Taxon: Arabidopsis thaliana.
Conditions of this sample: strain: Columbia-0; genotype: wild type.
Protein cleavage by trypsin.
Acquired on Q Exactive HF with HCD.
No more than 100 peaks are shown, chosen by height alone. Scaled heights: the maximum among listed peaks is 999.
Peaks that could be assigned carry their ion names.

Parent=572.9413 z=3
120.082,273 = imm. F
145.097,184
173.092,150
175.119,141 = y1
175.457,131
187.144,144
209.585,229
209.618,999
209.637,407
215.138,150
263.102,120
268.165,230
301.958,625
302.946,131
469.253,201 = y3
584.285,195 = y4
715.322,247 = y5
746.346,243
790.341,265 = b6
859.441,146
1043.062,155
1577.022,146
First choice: M[+15.9949]RLDEEVLMDFFR
Probability: 90%
Theoretical neutral mass: 1715.8011 Da; Precursor error: +0.6 ppm; Matched intensity: 24%; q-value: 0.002; Observed mass: 1715.802 Da; Order not shown by the fragments: M1-E6, V7-L8